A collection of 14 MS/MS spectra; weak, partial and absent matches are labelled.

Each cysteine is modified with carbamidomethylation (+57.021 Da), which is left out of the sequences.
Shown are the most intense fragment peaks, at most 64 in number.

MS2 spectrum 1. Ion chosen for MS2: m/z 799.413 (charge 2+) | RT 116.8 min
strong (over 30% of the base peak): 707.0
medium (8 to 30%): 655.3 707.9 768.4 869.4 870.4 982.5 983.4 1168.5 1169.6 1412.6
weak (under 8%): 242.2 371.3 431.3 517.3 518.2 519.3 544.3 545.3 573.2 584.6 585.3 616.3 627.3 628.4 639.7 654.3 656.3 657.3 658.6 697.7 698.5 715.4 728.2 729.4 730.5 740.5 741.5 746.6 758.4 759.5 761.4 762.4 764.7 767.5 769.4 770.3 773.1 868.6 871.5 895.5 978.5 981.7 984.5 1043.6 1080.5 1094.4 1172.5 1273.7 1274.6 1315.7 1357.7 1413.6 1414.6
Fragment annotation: 242.2 y2+, 518.2 y4+, 519.3 y4+ isotope, 616.3 b5+, 655.3 y5+, 656.3 y5+ isotope, 707.0 y11++, 729.4 b6+, 768.4 y6+, 769.4 y6+ isotope, 869.4 y7+, 870.4 y7+ isotope, 982.5 y8+, 983.4 y8+ isotope, 1080.5 b9+, 1168.5 y9+, 1169.6 y9+ isotope, 1315.7 y10+, 1412.6 y11+, 1413.6 b12+, 1414.6 b12+ isotope
ID: GQPFWLTLHFEGR(+10.01) (99%)
Share of listed intensity explained: 66%
Cleavages seen: 10 of 12
Order taken from the database: G1-Q2, F10-E11

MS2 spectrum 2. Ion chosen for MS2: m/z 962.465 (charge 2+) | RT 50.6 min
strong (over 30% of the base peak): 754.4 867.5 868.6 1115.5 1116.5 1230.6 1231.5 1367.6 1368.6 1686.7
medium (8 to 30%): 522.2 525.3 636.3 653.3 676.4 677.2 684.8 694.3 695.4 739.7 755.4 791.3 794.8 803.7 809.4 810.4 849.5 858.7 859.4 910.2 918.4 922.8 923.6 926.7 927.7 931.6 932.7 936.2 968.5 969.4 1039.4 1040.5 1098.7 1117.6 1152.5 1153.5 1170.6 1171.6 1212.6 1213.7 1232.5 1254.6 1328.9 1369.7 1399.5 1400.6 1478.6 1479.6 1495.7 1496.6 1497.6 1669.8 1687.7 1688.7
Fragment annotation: 525.3 y5+, 636.3 y6-NH3+ or b11++, 653.3 y6+, 676.4 b6-H2O+, 677.2 b6-NH3+, 694.3 b6+, 695.4 b6+ isotope, 754.4 y7+, 755.4 y7+ isotope, 791.3 b7-H2O+, 809.4 b7+, 849.5 y8-H2O+, 867.5 y8+, 868.6 y8+ isotope, 968.5 y9+, 969.4 y9+ isotope, 1039.4 b9-H2O+, 1040.5 b9-H2O+ isotope, 1115.5 y10+, 1116.5 y10+ isotope, 1152.5 b10-H2O+, 1153.5 b10-NH3+, 1170.6 b10+, 1171.6 b10+ isotope, 1212.6 y11-H2O+, 1230.6 y11+, 1231.5 y11+ isotope, 1254.6 b11-NH3+, 1367.6 y12+, 1368.6 y12+ isotope, 1399.5 b12+, 1478.6 y13-NH3+, 1495.7 y13+, 1496.6 y13+ isotope, 1669.8 b15-NH3+, 1686.7 b15+, 1687.7 b15+ isotope
ID: ATQQQHDFTLTQTADGR(+6.02) (99%)
Share of listed intensity explained: 74%
Cleavages seen: 10 of 16
Order taken from the database: A1-Q4, T13-D15, G16-R17

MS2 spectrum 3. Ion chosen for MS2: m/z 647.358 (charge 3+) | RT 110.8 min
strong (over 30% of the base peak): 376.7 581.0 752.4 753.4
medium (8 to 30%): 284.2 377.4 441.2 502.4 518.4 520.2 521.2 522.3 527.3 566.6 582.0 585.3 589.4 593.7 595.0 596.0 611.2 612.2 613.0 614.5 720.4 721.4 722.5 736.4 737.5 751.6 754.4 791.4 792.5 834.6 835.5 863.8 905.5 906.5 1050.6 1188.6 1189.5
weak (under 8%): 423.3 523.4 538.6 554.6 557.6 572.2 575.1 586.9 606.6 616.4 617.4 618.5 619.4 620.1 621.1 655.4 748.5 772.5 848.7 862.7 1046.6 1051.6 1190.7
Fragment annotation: 376.7 y7++, 518.4 y9++, 527.3 y5+, 595.0 b11++, 611.2 y12++, 655.4 y6+, 720.4 b6+, 752.4 y7+, 791.4 b7+, 905.5 b9+, 906.5 b9+ isotope, 1188.6 b11+
ID: ALLHVWAGGPWPQGATLR(+10.01) (90%)
Share of listed intensity explained: 37%
Cleavages seen: 6 of 17
Order taken from the database: A1-W6, P10-W11, G14-R18

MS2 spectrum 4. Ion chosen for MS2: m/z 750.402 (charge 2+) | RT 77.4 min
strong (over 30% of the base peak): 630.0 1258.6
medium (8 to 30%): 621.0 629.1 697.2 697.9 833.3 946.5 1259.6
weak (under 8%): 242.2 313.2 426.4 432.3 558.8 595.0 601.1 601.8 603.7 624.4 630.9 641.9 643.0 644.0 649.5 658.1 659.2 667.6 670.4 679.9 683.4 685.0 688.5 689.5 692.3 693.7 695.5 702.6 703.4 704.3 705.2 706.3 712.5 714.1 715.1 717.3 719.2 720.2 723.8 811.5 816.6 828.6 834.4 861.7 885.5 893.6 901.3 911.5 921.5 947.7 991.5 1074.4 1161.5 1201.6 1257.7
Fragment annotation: 242.2 b2+, 426.4 b4+, 432.3 y3+, 621.0 y11-H2O++, 630.0 y11++, 833.3 y7+, 834.4 y7+ isotope, 946.5 y8+, 947.7 y8+ isotope, 1074.4 y9+, 1161.5 y10+, 1258.6 y11+, 1259.6 y11+ isotope
ID: LQPSQLSSNLYNK(+8.01) (99%)
Share of listed intensity explained: 58%
Cleavages seen: 6 of 12
Order taken from the database: L1-Q2, S7-L10, Y11-K13

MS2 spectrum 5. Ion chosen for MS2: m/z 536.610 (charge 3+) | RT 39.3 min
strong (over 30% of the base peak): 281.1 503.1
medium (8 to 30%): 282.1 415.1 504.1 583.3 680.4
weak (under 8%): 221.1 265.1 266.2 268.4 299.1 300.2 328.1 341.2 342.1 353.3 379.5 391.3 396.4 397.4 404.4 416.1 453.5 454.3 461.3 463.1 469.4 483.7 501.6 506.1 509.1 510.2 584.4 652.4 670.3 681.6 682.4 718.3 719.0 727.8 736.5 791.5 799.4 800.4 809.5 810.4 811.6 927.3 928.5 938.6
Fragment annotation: 391.3 b7-H2O++, 396.4 y6-H2O++, 404.4 y3+, 454.3 b4+, 583.3 b5+, 584.4 b5+ isotope, 652.4 b6-H2O+, 670.3 b6+, 680.4 y5+, 681.6 y5+ isotope, 799.4 b7+, 800.4 b7+ isotope, 809.5 y6+, 810.4 y6+ isotope, 928.5 b8+
ID: R(+10.01)GETESEEFEK(+8.01)LK(+8.01) (99%)
Share of listed intensity explained: 16%
Cleavages seen: 6 of 12
Order taken from the database: R1-T4, F9-E10, K11-K13

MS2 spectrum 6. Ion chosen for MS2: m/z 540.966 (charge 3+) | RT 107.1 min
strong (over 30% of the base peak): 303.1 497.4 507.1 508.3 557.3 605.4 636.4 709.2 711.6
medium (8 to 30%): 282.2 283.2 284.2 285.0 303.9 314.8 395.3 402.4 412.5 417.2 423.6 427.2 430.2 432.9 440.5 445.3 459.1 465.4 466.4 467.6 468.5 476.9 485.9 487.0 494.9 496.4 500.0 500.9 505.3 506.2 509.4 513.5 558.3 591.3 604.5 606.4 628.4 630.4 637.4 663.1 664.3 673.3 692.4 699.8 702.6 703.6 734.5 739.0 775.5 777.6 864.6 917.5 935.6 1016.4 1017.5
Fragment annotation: 282.2 y2+, 303.1 y5++, 395.3 y3+, 508.3 y4+, 509.4 y4+ isotope, 557.3 b10++, 605.4 y5+, 606.4 y5+ isotope, 673.3 b6+, 709.2 y12++, 734.5 y6+, 1016.4 b9+, 1017.5 b9+ isotope
ID: GM(+15.99)AFLHTLEPLIPR(+10.01) (99%)
Share of listed intensity explained: 33%
Cleavages seen: 7 of 13
Order taken from the database: G1-M2, A3-H6, T7-L8, P13-R14

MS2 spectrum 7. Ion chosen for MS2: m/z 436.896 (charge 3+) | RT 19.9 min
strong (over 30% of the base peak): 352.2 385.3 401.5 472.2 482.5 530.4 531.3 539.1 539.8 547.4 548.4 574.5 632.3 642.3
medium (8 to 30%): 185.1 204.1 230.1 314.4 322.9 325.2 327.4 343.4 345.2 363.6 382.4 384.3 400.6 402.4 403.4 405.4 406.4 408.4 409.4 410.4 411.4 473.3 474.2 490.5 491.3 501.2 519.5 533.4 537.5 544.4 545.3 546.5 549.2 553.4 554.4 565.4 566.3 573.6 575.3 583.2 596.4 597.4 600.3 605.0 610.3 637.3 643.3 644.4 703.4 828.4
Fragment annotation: 185.1 y1+, 204.1 a2+, 314.4 y2+, 345.2 b3+, 385.3 y3+, 472.2 y4+, 473.3 y4+ isotope, 482.5 y8++, 539.1 y9++, 600.3 y5+, 828.4 y7+
ID: CAIK(+8.01)VEQSAER(+10.01) (99%)
Share of listed intensity explained: 23%
Cleavages seen: 8 of 10
Order taken from the database: C1-A2, V5-E6

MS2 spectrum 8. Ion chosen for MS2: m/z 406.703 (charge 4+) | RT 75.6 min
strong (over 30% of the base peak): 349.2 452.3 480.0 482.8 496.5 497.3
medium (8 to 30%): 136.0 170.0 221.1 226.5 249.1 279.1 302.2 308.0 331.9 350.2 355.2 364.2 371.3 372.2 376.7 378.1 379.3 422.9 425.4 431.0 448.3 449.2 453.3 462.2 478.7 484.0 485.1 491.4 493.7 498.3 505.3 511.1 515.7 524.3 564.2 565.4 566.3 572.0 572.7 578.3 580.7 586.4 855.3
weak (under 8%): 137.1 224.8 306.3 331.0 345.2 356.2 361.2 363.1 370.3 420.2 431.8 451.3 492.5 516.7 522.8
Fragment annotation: 136.0 imm. Y, 306.3 a2+, 355.2 y3+, 376.7 y6++, 452.3 y4+, 453.3 y4+ isotope, 480.0 y11+++, 497.3 y8++, 505.3 b7++
ID: WFCHIQHYPGIR(+10.01) (99%)
Share of listed intensity explained: 29%
Cleavages seen: 6 of 11
Order taken from the database: F2-H4, I5-Q6, G10-R12

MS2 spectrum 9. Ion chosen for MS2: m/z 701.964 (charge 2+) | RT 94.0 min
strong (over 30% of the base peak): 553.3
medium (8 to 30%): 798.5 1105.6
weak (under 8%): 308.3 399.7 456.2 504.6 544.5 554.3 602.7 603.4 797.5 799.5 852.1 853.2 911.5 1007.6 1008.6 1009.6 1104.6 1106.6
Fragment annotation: 399.7 y7++, 504.6 y9++, 553.3 y10++, 798.5 y7+, 799.5 y7+ isotope, 1008.6 y9+, 1009.6 y9+ isotope, 1105.6 y10+, 1106.6 y10+ isotope
ID: VVVPPLPGK(+4.03)AFLR(+6.02) (90%)
Share of listed intensity explained: 85%
Cleavages seen: 3 of 12
Order taken from the database: P5-L6, P7-R13

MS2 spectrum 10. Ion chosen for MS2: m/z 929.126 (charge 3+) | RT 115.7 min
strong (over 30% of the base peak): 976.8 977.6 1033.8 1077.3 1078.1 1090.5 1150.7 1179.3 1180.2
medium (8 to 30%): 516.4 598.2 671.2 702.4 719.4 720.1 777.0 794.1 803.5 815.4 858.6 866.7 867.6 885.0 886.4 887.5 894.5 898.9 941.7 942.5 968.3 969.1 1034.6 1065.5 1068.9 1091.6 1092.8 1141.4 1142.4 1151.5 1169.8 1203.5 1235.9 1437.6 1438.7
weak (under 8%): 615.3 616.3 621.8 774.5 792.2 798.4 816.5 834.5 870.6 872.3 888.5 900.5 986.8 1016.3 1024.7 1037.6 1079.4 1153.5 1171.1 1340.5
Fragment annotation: 516.4 y4+, 615.3 b7-H2O+, 616.3 b7-NH3+, 671.2 y12++, 702.4 b8-H2O+, 719.4 y13++, 792.2 b17++, 803.5 y7+, 815.4 b9-H2O+, 872.3 y26+++, 886.4 b10-H2O+, 887.5 b10-H2O+ isotope, 900.5 y8-H2O+, 941.7 y18++, 976.8 y19++, 1024.7 y20-H2O++, 1033.8 y20++ or y9+, 1077.3 y21++, 1090.5 y10+, 1091.6 y10+ isotope, 1150.7 y22++, 1179.3 y23++, 1203.5 y11+, 1235.9 y24++, 1437.6 y13+, 1438.7 y13+ isotope
ID: GNSGLGFSIAGGTDNPHIGDDSSIFITK(+8.01) (99%)
Share of listed intensity explained: 53%
Cleavages seen: 13 of 27
Order taken from the database: G1-N2, S3-G4, S8-I9, G11-N15, G19-D21, S22-I24, F25-K28

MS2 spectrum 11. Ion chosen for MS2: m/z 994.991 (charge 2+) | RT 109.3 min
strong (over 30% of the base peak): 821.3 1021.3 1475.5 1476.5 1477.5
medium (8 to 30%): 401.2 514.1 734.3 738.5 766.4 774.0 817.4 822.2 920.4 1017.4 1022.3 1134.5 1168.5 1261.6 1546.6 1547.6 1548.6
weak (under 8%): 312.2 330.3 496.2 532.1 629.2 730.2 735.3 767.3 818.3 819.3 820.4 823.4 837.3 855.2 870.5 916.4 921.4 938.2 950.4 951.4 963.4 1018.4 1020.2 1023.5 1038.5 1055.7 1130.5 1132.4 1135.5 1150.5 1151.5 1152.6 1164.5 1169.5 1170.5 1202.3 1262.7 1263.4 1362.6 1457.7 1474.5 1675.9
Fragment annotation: 312.2 b3-H2O+, 496.2 b5-H2O+, 514.1 b5+, 532.1 y4+, 629.2 y5-H2O+, 734.3 y6+, 738.5 y13++, 774.0 y14++, 821.3 y7+, 822.2 y7+ isotope, 837.3 b8-H2O+, 855.2 b8+, 920.4 y8+, 921.4 y8+ isotope, 950.4 b9-H2O+, 1021.3 y9+, 1022.3 y9+ isotope, 1134.5 y10+, 1135.5 y10+ isotope, 1150.5 b11-H2O+, 1151.5 b11-H2O+ isotope, 1168.5 b11+, 1169.5 b11+ isotope, 1263.4 y11+, 1457.7 b14+, 1475.5 y13+, 1476.5 y13+ isotope, 1546.6 y14+
ID: IDTIAPDEITVSSDFEAR(+10.01) (99%)
Share of listed intensity explained: 69%
Cleavages seen: 9 of 17
Order taken from the database: I1-I4, P6-D7, S13-D14, F15-R18

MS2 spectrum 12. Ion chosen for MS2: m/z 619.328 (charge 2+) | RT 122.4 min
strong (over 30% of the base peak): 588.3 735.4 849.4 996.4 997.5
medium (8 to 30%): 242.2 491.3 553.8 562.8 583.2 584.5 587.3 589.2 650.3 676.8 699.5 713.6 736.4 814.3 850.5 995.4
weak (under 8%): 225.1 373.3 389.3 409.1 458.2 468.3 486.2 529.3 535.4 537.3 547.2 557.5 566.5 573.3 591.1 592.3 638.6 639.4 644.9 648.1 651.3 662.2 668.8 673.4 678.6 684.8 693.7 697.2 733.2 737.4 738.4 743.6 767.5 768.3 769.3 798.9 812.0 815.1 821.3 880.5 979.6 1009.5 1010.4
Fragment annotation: 225.1 b2-NH3+, 242.2 b2+, 389.3 b3+, 486.2 b4-NH3+, 491.3 y3+, 562.8 y8++, 588.3 y4+, 589.2 y4+ isotope, 650.3 b5+, 651.3 b5+ isotope, 735.4 y5+, 736.4 y5+ isotope, 849.4 y6+, 850.5 y6+ isotope, 996.4 y7+, 997.5 y7+ isotope
ID: IQFNFPYFR(+6.02) (99%)
Share of listed intensity explained: 57%
Cleavages seen: 6 of 8
Order taken from the database: Y7-R9

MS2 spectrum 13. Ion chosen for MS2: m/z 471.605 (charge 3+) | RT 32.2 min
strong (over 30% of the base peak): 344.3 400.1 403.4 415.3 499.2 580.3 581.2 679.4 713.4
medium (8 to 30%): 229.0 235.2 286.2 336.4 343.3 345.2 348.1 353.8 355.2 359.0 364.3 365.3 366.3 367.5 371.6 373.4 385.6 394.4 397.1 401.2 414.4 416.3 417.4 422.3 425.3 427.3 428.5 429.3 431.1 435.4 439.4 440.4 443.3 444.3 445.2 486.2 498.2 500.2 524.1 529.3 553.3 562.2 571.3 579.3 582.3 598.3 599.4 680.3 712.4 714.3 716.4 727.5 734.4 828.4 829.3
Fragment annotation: 286.2 b5++, 343.3 a3+, 366.3 y4+, 417.4 b7++, 553.3 b5-H2O+ or b10++, 571.3 b5+, 580.3 y6+, 581.2 y6+ isotope, 679.4 y7+, 680.3 y7+ isotope, 734.4 b6+
ID: K(+4.03)HTLSYVDVGTGK(+4.03) (98%)
Share of listed intensity explained: 24%
Cleavages seen: 4 of 12
Order taken from the database: K1-S5, D8-V9, G10-K13

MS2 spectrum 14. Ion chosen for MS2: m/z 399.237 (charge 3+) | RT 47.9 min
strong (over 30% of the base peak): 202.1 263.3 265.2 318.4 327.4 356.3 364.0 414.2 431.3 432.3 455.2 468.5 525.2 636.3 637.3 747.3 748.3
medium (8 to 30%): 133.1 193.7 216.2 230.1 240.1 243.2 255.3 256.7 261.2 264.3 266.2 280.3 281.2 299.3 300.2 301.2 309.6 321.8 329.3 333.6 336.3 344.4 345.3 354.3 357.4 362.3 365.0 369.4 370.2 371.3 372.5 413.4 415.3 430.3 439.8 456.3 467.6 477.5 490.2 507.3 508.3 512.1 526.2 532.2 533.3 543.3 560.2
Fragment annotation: none made
ID: unassigned

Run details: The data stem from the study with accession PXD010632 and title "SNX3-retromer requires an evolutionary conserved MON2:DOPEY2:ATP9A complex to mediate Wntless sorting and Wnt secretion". organism=Homo sapiens. The study identifies interaction partners of the retromer-associated sorting nexin SNX3 in human cells to understand how SNX3-retromer sorts the Wnt chaperone Wntless. GFP, GFP-SNX3 and GFP-SNX12 expressing RPE-1 cells were SILAC-labelled, immunoisolated with GFP traps, pooled and analysed together in one multiplexed LC-MS/MS dataset. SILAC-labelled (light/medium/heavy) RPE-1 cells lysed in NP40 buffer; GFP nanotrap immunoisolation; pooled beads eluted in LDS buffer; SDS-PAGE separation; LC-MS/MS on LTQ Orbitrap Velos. The sample was digested using trypsin. MS instrument: LTQ Orbitrap Velos | fragmentation: CID. Expect fragment mass errors of up to 0.5 m/z.